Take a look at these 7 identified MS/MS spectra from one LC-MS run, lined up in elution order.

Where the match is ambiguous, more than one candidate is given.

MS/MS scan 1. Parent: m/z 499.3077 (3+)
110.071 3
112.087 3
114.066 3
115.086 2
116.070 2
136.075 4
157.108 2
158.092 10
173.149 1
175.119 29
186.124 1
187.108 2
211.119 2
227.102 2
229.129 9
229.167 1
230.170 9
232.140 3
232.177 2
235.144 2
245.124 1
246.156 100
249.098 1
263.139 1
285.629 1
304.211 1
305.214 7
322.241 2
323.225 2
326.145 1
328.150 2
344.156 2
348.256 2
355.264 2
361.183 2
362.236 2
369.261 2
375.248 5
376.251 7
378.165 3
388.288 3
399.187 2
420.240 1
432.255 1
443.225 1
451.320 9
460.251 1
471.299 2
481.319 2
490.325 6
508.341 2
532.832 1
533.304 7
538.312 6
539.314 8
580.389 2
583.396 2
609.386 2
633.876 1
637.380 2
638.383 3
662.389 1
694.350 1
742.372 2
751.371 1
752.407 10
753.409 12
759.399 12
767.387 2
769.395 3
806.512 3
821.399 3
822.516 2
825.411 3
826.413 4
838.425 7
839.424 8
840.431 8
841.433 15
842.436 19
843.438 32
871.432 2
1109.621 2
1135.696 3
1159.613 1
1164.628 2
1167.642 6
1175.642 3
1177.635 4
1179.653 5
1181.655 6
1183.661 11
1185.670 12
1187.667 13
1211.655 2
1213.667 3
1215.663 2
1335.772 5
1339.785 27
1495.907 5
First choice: [TMTpro]-K[TMTpro]PETAVSR
Match probability: 90%
Assignments:
m/z 175.119: y1 +R
m/z 432.255: y4 +AVS
m/z 533.304: y5 +T
m/z 759.399: y7 +PE
m/z 369.261: b1^2 +[TMTpro]-K[TMTpro]
m/z 532.832: b4^2 +PET
m/z 1135.696: b5 +A
m/z 157.108: y1-18
m/z 158.092: y1-17
m/z 245.124: y2-17
m/z 742.372: y7-17
m/z 1495.907: precursor
m/z 112.087: imm R-17
m/z 305.214: tag ion

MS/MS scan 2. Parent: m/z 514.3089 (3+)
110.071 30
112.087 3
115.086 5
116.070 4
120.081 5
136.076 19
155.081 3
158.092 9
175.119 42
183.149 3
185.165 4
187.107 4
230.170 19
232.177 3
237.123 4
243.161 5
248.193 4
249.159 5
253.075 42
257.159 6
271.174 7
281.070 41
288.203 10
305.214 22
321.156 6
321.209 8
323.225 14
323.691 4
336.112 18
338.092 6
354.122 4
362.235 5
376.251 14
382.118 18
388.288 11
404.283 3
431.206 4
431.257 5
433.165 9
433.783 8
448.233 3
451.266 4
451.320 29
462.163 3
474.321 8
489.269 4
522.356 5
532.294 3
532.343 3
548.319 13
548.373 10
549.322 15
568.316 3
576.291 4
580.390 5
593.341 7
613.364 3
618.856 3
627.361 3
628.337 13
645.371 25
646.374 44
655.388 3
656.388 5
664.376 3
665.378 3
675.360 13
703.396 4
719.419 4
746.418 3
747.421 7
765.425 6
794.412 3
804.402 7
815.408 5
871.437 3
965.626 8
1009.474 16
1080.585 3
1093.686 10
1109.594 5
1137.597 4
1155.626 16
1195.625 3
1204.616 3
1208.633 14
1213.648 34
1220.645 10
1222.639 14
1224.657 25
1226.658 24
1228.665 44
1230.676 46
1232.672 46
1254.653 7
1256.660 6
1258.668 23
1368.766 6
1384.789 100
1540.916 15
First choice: [TMTpro]-K[TMTpro]EVQC[Carbamidomethyl]LR
Match probability: 90%
Assignments:
m/z 175.119: y1 +R
m/z 288.203: y2 +L
m/z 448.233: y3 +C[Carbamidomethyl]
m/z 576.291: y4 +Q
m/z 675.360: y5 +V
m/z 804.402: y6 +E
m/z 433.783: b2^2 +[TMTpro]-K[TMTpro]E
m/z 965.626: b3 +V
m/z 1093.686: b4 +Q
m/z 627.361: b5^2 +C[Carbamidomethyl]
m/z 158.092: y1-17
m/z 271.174: y2-17
m/z 431.206: y3-17
m/z 1540.916: precursor
m/z 112.087: imm R-17
m/z 305.214: tag ion

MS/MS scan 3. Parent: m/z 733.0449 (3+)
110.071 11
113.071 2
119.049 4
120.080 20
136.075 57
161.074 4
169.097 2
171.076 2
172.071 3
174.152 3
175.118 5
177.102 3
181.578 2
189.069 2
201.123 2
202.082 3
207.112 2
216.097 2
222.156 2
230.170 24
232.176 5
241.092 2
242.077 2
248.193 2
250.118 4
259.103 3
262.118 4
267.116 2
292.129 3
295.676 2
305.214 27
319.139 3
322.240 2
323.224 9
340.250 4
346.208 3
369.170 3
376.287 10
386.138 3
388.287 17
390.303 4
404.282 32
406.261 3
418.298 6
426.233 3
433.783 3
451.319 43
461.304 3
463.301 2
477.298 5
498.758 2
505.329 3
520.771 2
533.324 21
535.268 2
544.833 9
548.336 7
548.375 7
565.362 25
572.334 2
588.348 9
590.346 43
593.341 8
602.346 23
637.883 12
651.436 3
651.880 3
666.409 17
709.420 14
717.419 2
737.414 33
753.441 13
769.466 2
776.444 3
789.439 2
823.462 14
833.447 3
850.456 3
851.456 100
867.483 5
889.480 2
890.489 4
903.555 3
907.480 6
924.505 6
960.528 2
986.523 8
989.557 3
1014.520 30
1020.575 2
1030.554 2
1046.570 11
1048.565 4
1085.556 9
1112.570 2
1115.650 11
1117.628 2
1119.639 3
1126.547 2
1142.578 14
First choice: [TMTpro]-VEGFNYAGMGNSTNK[TMTpro]
Match probability: 99%
Assignments:
m/z 451.319: y1 +K[TMTpro]
m/z 565.362: y2 +N
m/z 666.409: y3 +T
m/z 753.441: y4 +S
m/z 867.483: y5 +N
m/z 924.505: y6 +G
m/z 1112.570: y8 +GM
m/z 404.282: b1 +[TMTpro]-V
m/z 533.324: b2 +E
m/z 590.346: b3 +G
m/z 737.414: b4 +F
m/z 851.456: b5 +N
m/z 1014.520: b6 +Y
m/z 1085.556: b7 +A
m/z 1142.578: b8 +G
m/z 548.336: y2-17
m/z 850.456: y5-17
m/z 907.480: y6-17
m/z 572.334: b3-18
m/z 833.447: b5-18
m/z 376.287: a1
m/z 505.329: a2
m/z 709.420: a4
m/z 823.462: a5
m/z 986.523: a6
m/z 161.074: int GM-28
m/z 172.071: int GN
m/z 189.069: int GM
m/z 202.082: int NS
m/z 216.097: int TN
m/z 241.092: int GNS-18
m/z 259.103: int GNS
m/z 262.118: int FN
m/z 292.129: int YAG
m/z 319.139: int GFN
m/z 120.080: imm F
m/z 136.075: imm Y
m/z 305.214: tag ion
Probably mixed in: [TMTpro]-VGSLDNVGHLPAGGAVK[TMTpro], 3+, precursor 733.76. Ions: b2 461.304, b5 776.444, b6 890.489, y7 903.555, b7 989.557

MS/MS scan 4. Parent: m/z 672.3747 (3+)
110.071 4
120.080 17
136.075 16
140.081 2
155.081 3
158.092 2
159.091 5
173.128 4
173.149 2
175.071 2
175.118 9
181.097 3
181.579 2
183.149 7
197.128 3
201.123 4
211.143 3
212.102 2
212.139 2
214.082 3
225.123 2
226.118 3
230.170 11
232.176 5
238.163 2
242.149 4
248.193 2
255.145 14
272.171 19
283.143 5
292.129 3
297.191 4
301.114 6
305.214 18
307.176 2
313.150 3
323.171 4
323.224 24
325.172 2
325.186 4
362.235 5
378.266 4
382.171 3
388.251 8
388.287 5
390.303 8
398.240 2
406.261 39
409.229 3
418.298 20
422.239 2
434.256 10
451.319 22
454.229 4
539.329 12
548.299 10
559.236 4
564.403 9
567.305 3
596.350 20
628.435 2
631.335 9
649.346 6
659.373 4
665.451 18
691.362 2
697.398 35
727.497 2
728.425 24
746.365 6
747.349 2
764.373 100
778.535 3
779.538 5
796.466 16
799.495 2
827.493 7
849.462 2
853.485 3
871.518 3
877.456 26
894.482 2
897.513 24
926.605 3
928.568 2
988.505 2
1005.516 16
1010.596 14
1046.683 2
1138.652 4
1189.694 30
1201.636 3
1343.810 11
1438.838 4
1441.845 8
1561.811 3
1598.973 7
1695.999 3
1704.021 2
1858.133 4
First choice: [TMTpro]-ENTDIQLTVTGPGIPR
Match probability: 99%
Assignments:
m/z 175.118: y1 +R
m/z 272.171: y2 +P
m/z 539.329: y5 +PGI
m/z 596.350: y6 +G
m/z 697.398: y7 +T
m/z 796.466: y8 +V
m/z 897.513: y9 +T
m/z 1010.596: y10 +L
m/z 1138.652: y11 +Q
m/z 434.256: b1 +[TMTpro]-E
m/z 548.299: b2 +N
m/z 649.346: b3 +T
m/z 764.373: b4 +D
m/z 877.456: b5 +I
m/z 1005.516: b6 +Q
m/z 158.092: y1-17
m/z 255.145: y2-17
m/z 631.335: b3-18
m/z 746.365: b4-18
m/z 747.349: b4-17
m/z 1201.636: b8-18
m/z 406.261: a1
m/z 849.462: a5
m/z 155.081: int GP
m/z 173.128: int TV-28
m/z 183.149: int IP-28
m/z 201.123: int TV
m/z 211.143: int IP
m/z 212.102: int GPG
m/z 242.149: int IQ
m/z 313.150: int TGPG
m/z 325.186: int GPGI
m/z 305.214: tag ion

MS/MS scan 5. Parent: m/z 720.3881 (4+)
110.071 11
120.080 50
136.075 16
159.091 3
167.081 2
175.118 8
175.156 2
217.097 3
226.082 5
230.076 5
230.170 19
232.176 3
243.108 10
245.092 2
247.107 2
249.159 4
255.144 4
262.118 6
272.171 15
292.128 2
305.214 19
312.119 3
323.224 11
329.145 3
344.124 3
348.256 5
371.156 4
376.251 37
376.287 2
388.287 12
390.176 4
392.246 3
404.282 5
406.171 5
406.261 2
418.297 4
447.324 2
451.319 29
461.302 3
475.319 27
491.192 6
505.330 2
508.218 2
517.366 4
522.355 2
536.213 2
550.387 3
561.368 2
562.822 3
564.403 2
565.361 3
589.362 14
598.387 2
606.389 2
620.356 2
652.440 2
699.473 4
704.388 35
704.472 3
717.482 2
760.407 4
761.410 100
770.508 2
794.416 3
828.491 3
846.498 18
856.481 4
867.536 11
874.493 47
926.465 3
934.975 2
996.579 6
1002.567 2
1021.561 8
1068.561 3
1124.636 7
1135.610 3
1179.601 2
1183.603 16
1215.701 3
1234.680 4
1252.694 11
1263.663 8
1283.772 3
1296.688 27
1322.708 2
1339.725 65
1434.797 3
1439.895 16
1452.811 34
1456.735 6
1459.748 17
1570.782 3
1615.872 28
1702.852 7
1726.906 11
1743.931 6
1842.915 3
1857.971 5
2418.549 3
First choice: [TMTpro]-AVNDGLFNQYISQQEYK[TMTpro]PR
Match probability: 99%
Assignments:
m/z 175.118: y1 +R
m/z 272.171: y2 +P
m/z 704.472: y3 +K[TMTpro]
m/z 867.536: y4 +Y
m/z 996.579: y5 +E
m/z 1124.636: y6 +Q
m/z 562.822: y6^2
m/z 1252.694: y7 +Q
m/z 1339.725: y8 +S
m/z 1452.811: y9 +I
m/z 1615.872: y10 +Y
m/z 1743.931: y11 +Q
m/z 1857.971: y12 +N
m/z 376.251: b1 +[TMTpro]-A
m/z 475.319: b2 +V
m/z 589.362: b3 +N
m/z 704.388: b4 +D
m/z 761.410: b5 +G
m/z 874.493: b6 +L
m/z 1021.561: b7 +F
m/z 1135.610: b8 +N
m/z 1263.663: b9 +Q
m/z 255.144: y2-17
m/z 1234.680: y7-18
m/z 1322.708: y8-17
m/z 1434.797: y9-18
m/z 1726.906: y11-17
m/z 856.481: b6-18
m/z 348.256: a1
m/z 447.324: a2
m/z 561.368: a3
m/z 846.498: a6
m/z 230.076: int ND
m/z 243.108: int NQ
m/z 262.118: int FN
m/z 292.128: int QY
m/z 329.145: int VND
m/z 390.176: int FNQ
m/z 406.171: int NQY
m/z 120.080: imm F
m/z 136.075: imm Y
m/z 305.214: tag ion

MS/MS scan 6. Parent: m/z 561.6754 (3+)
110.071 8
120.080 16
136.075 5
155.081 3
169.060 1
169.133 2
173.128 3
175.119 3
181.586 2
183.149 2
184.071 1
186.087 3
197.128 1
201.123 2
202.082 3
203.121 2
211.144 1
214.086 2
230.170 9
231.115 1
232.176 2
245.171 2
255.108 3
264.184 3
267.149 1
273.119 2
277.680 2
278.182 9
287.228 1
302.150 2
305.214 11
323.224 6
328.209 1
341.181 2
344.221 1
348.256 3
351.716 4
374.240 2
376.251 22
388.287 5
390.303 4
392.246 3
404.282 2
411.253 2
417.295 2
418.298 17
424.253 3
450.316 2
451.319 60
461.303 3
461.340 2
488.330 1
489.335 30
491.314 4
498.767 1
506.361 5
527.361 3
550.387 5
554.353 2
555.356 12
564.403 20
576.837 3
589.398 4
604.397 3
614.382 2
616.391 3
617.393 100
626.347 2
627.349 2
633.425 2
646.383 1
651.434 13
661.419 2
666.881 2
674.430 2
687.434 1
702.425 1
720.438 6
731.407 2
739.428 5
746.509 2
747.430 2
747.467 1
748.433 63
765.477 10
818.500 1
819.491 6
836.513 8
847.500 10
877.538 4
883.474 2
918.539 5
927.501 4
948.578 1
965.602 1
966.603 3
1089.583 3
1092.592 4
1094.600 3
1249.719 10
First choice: [TMTpro]-AIQMVANSLK[TMTpro]
Match probability: 99%
Assignments:
m/z 451.319: y1 +K[TMTpro]
m/z 564.403: y2 +L
m/z 651.434: y3 +S
m/z 765.477: y4 +N
m/z 836.513: y5 +A
m/z 376.251: b1 +[TMTpro]-A
m/z 489.335: b2 +I
m/z 617.393: b3 +Q
m/z 748.433: b4 +M
m/z 847.500: b5 +V
m/z 918.539: b6 +A
m/z 633.425: y3-18
m/z 747.467: y4-18
m/z 374.240: y4-18^2
m/z 818.500: y5-18
m/z 819.491: y5-17
m/z 731.407: b4-17
m/z 348.256: a1
m/z 461.340: a2
m/z 589.398: a3
m/z 720.438: a4
m/z 173.128: int SL-28
m/z 184.071: int NS-18
m/z 186.087: int AN
m/z 201.123: int SL
m/z 202.082: int NS
m/z 203.121: int MV-28
m/z 231.115: int MV
m/z 255.108: int ANS-18
m/z 273.119: int ANS
m/z 302.150: int MVA
m/z 305.214: tag ion

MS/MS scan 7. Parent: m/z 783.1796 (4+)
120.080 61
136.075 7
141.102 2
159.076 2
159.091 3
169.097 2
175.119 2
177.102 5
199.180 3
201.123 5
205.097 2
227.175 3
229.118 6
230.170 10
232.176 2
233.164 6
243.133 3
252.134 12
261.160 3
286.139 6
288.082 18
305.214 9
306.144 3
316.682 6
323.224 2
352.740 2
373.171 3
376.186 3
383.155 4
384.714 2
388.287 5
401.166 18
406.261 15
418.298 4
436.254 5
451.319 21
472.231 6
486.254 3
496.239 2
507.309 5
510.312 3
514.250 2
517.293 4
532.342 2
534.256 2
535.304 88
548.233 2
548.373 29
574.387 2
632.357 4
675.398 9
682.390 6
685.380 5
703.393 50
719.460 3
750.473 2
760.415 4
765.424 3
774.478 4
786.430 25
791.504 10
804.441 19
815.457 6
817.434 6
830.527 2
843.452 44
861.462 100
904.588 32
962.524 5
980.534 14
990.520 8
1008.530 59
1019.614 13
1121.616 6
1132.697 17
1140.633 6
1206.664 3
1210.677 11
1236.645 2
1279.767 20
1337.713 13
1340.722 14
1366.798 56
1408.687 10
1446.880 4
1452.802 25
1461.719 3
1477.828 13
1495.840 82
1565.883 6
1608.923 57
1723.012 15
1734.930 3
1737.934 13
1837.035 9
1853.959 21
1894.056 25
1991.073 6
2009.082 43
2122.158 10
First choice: [TMTpro]-TEPATGFIDGDLIESFLDISRPK[TMTpro]
Match probability: 99%
Assignments:
m/z 451.319: y1 +K[TMTpro]
m/z 548.373: y2 +P
m/z 352.740: y3^2 +R
m/z 791.504: y4 +S
m/z 904.588: y5 +I
m/z 1019.614: y6 +D
m/z 510.312: y6^2
m/z 1132.697: y7 +L
m/z 1279.767: y8 +F
m/z 1366.798: y9 +S
m/z 1495.840: y10 +E
m/z 1608.923: y11 +I
m/z 1837.035: y13 +DL
m/z 1894.056: y14 +G
m/z 2009.082: y15 +D
m/z 2122.158: y16 +I
m/z 406.261: b1 +[TMTpro]-T
m/z 535.304: b2 +E
m/z 632.357: b3 +P
m/z 703.393: b4 +A
m/z 804.441: b5 +T
m/z 861.462: b6 +G
m/z 1008.530: b7 +F
m/z 1121.616: b8 +I
m/z 1236.645: b9 +D
m/z 1408.687: b11 +GD
m/z 774.478: y4-17
m/z 1477.828: y10-18
m/z 1991.073: y15-18
m/z 517.293: b2-18
m/z 685.380: b4-18
m/z 786.430: b5-18
m/z 843.452: b6-18
m/z 990.520: b7-18
m/z 507.309: a2
m/z 675.398: a4
m/z 980.534: a7
m/z 141.102: int PA-28
m/z 159.076: int TG
m/z 169.097: int PA
m/z 177.102: int GF-28
m/z 199.180: int LI-28
m/z 201.123: int IS
m/z 205.097: int GF
m/z 227.175: int LI
m/z 229.118: int ID
m/z 233.164: int FI-28
m/z 243.133: int IE
m/z 261.160: int FI
m/z 286.139: int IDG
m/z 288.082: int DGD
m/z 306.144: int TGF
m/z 376.186: int FID
m/z 401.166: int IDGD
m/z 120.080: imm F
m/z 305.214: tag ion

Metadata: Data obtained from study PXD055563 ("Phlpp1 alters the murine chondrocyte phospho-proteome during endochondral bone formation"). The origin of the sample is Mus musculus. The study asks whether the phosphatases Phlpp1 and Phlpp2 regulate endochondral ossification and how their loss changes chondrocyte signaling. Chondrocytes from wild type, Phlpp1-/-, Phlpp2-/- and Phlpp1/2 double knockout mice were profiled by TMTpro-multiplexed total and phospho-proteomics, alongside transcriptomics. Experimental condition: material: chondrocytes; extract: total protein (unenriched); fraction: 09. Digestion was done with trypsin. What were the spectra measured on? Orbitrap Fusion Lumos.